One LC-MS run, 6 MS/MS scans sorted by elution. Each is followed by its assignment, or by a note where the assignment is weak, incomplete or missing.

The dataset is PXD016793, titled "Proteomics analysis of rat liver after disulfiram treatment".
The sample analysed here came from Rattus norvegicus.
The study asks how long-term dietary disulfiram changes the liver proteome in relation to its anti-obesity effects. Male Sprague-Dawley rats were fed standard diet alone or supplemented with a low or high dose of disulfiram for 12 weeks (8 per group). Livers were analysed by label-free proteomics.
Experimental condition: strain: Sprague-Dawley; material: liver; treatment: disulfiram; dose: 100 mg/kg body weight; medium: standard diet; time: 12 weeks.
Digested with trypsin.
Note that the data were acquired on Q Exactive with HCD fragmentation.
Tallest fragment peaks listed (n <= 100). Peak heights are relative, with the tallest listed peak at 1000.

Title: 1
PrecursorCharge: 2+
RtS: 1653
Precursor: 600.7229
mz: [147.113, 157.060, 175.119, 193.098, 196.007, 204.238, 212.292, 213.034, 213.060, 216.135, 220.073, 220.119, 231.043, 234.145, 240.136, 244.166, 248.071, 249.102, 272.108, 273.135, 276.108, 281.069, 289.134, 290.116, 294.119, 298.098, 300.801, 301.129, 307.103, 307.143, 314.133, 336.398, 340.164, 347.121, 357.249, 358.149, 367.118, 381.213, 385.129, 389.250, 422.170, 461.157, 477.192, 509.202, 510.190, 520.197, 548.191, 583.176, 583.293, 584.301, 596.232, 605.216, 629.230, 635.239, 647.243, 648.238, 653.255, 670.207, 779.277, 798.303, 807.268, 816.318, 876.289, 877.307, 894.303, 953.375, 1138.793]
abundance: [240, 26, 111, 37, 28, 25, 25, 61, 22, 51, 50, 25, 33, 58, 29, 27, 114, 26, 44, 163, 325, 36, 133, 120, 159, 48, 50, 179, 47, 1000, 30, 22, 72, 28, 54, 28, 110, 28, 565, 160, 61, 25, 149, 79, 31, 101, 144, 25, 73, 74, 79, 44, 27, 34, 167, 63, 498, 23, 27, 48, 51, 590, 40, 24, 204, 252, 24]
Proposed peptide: SC[Carbamidomethyl]HYGSSDC[Carbamidomethyl]K
Certainty: 99%
Marked peaks: 147.113 = y1 | 220.073 = a2 | 248.071 = b2 | 273.135 = internal-HY-CO | 289.134 = y2-H2O | 290.116 = y2-NH3 | 298.098 = internal-C[Carbamidomethyl]H | 301.129 = internal-HY | 307.143 = y2 | 347.121 = internal-GSSD | 358.149 = internal-HYG | 367.118 = b3-H2O | 385.129 = b3 | 422.170 = y3 | 461.157 = internal-C[Carbamidomethyl]HY | 477.192 = y8(2+) | 509.202 = y4 | 520.197 = a4 | 548.191 = b4 | 596.232 = y5 | 605.216 = b5 | 635.239 = y6-H2O | 653.255 = y6 | 779.277 = b7 | 798.303 = y7-H2O | 816.318 = y7 | 876.289 = b8-H2O | 894.303 = b8 | 953.375 = y8

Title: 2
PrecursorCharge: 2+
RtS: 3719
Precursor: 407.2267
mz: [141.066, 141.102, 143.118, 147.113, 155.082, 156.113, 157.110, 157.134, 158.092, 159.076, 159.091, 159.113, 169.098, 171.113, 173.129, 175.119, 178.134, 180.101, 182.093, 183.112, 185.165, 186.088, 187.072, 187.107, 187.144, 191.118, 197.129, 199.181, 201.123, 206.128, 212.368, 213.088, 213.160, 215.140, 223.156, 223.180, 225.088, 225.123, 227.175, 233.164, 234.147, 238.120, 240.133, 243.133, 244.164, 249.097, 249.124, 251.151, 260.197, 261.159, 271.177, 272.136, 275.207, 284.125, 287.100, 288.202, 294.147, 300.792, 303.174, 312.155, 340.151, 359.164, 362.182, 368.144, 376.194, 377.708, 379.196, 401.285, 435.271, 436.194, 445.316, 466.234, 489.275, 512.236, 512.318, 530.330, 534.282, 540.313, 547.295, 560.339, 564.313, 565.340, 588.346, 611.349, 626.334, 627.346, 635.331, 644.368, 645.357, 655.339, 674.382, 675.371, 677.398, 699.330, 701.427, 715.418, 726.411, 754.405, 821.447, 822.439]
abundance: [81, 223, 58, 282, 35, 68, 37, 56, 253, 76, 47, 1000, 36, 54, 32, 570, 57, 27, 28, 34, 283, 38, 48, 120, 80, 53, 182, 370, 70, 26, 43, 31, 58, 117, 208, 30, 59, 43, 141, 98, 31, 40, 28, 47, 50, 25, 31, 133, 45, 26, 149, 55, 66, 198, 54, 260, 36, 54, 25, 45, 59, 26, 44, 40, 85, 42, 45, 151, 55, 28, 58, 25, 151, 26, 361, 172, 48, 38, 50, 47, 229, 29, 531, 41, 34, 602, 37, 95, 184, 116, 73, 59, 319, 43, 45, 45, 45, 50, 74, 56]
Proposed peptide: SVD[Dehydrated]EILR
Certainty: 85%
Marked peaks: 157.110 = y1-H2O | 158.092 = y1-NH3 | 159.113 = a2 | 169.098 = b2-H2O | 175.119 = y1 | 187.107 = b2 | 271.177 = y2-NH3 | 284.125 = b3 | 288.202 = y2 | 340.151 = internal-D[Dehydrated]EI | 401.285 = y3 | 512.318 = y4-H2O | 530.330 = y4 | 627.346 = y5 | 726.411 = y6

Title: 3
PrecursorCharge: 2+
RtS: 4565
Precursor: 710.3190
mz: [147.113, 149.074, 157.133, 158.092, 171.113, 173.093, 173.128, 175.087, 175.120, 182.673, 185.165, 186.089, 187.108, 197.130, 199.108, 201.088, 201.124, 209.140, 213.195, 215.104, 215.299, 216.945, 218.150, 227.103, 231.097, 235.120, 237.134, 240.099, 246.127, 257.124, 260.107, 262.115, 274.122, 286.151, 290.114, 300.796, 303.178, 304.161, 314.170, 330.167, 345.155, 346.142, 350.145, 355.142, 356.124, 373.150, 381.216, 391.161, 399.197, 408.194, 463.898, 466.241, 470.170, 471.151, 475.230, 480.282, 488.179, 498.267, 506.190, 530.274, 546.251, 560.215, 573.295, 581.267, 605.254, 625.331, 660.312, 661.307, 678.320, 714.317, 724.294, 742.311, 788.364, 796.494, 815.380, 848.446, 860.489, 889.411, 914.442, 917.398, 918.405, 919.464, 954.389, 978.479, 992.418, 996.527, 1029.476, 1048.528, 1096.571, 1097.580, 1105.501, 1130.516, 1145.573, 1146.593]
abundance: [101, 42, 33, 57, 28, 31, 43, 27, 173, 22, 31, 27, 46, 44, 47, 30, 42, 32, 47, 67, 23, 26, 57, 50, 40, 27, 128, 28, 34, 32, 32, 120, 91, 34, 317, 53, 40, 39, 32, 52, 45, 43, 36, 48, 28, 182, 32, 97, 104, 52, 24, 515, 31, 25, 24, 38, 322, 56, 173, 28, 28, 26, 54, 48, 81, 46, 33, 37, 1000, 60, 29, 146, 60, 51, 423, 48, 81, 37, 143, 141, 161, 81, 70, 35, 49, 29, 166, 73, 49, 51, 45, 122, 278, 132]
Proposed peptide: [Formyl]-NFTDVHPDYGAR
Certainty: 90%
Marked peaks: 158.092 = y1-NH3 | 175.120 = y1 | 187.108 = internal-DV-CO | 209.140 = internal-VH-CO | 215.104 = internal-DV | 235.120 = internal-HP | 237.134 = internal-VH | 262.115 = a2 | 286.151 = y3-NH3 | 290.114 = b2 | 303.178 = y3 | 350.145 = internal-HPD | 373.150 = b3-H2O | 391.161 = b3 | 408.194 = y7(2+) | 466.241 = y4 | 488.179 = b4-H2O | 506.190 = b4 | 581.267 = y5 | 605.254 = b5 | 660.312 = y6-H2O | 678.320 = y6 | 714.317 = a6 | 724.294 = b6-H2O | 742.311 = b6 | 815.380 = y7 | 914.442 = y8 | 954.389 = b8 | 1029.476 = y9 | 1130.516 = y10

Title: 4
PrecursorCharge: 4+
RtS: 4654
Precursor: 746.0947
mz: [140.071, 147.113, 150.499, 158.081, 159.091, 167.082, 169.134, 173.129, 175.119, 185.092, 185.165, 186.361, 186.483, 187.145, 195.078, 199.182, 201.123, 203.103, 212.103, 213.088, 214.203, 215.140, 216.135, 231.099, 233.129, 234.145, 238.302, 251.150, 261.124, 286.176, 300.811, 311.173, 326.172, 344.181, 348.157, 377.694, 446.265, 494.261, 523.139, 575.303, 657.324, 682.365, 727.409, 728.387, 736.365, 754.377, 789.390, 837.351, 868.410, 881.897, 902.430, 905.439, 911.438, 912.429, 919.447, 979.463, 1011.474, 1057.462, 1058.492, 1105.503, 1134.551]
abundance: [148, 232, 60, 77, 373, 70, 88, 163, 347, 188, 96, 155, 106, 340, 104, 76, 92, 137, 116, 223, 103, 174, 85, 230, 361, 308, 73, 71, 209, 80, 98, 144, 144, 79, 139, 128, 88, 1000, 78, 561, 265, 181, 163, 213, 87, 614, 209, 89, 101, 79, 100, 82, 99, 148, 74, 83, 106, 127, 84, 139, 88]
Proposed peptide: ETILN[Deamidated]DREEEHRESTWSNPYPYSK
Certainty: 70%
Next best: ETILNDREEEHRESTWSN[Deamidated]PYPYSK 15%; ETILNDREEEHRESTWSNPYPYSK selected as M+1 5%
Either deamidation, or the instrument picked a heavier isotope.
Marked peaks (first sequence): 147.113 = y1 | 159.091 = imm. W | 187.145 = internal-TI-CO | 203.103 = a2 | 212.103 = internal-NP | 213.088 = b2-H2O | 215.140 = internal-TI | 216.135 = y2-H2O | 231.099 = b2 | 233.129 = internal-PY-CO | 234.145 = y2 | 261.124 = internal-PY | 326.172 = b3-H2O | 344.181 = b3 | 348.157 = internal-PYS | 377.694 = y6(2+) | 494.261 = y4 | 657.324 = y5 | 736.365 = y6-H2O | 754.377 = y6 | 1105.503 = b18-H2O(2+)

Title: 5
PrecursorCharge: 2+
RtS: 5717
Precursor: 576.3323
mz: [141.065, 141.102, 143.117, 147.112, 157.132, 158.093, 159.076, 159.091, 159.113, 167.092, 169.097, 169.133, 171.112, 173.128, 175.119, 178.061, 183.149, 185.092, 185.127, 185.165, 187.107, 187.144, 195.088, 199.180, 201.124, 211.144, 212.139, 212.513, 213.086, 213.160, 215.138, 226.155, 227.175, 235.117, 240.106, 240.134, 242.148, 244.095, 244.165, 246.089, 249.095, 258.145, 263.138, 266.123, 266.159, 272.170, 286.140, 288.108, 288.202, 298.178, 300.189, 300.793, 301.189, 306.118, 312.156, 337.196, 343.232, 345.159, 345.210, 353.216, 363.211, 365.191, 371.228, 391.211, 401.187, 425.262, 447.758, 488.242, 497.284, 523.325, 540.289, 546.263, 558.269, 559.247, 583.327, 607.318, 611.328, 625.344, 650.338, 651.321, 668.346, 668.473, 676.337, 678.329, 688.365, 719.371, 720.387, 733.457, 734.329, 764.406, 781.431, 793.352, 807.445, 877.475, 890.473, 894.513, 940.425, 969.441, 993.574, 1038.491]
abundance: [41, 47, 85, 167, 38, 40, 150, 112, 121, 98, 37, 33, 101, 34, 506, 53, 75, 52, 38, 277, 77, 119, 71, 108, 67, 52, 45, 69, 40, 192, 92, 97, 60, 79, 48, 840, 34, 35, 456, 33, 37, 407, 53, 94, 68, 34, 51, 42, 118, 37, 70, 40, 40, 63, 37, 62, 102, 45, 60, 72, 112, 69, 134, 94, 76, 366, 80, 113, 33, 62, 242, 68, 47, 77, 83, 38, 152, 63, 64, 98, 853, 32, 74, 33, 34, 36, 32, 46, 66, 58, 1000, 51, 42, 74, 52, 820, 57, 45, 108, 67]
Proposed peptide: ASVLLQDHIR
Certainty: 99%
Marked peaks: 141.065 = b2-H2O | 158.093 = y1-NH3 | 159.076 = b2 | 159.113 = internal-SV-CO | 169.097 = internal-SV-H2O | 175.119 = y1 | 185.165 = internal-VL-CO | 187.107 = internal-SV | 199.180 = internal-LL-CO | 213.160 = internal-VL | 227.175 = internal-LL | 240.134 = b3-H2O | 242.148 = internal-LQ | 244.095 = internal-QD | 258.145 = b3 | 288.202 = y2 | 300.189 = internal-SVL | 343.232 = a4 | 353.216 = b4-H2O | 371.228 = b4 | 425.262 = y3 | 447.758 = y7(2+) | 540.289 = y4 | 650.338 = y5-H2O | 651.321 = y5-NH3 | 668.346 = y5 | 764.406 = y6-NH3 | 781.431 = y6 | 894.513 = y7 | 993.574 = y8

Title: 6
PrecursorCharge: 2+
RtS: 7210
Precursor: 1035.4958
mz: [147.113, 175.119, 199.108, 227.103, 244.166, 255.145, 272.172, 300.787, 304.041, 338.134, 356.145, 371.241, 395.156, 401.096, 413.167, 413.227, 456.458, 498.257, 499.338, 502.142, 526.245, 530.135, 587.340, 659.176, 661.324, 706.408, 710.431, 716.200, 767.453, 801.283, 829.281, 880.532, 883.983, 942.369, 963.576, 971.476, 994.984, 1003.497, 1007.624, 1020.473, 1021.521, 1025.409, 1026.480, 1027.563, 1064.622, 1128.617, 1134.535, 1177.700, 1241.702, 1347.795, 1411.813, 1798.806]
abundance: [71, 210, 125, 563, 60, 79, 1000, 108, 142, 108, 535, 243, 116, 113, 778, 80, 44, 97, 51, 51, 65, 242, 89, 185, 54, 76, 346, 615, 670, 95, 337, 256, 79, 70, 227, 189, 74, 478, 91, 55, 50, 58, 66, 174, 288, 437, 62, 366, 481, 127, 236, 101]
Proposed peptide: C[Pyro-carbamidomethyl]C[Carbamidomethyl]PEEGILTM[Oxidation]LGPNKVPR
Certainty: 90%
Marked peaks: 175.119 = y1 | 199.108 = internal-PE-CO | 227.103 = internal-PE | 255.145 = y2-NH3 | 272.172 = y2 | 304.041 = b2 | 338.134 = internal-PEE-H2O | 356.145 = internal-PEE | 371.241 = y3 | 401.096 = b3 | 413.167 = internal-PEEG | 499.338 = y4 | 502.142 = a4 | 530.135 = b4 | 659.176 = b5 | 706.408 = y13(2+) | 710.431 = y6 | 716.200 = b6 | 767.453 = y7 | 829.281 = b7 | 880.532 = y8 | 883.983 = y16(2+) | 942.369 = b8 | 963.576 = y9-CH4SO | 1003.497 = p-CH4SO(2+) | 1025.409 = b9-H2O | 1026.480 = p-H2O(2+) | 1027.563 = y9 | 1064.622 = y10-CH4SO | 1128.617 = y10 | 1177.700 = y11-CH4SO | 1241.702 = y11 | 1411.813 = y13 | 1798.806 = b16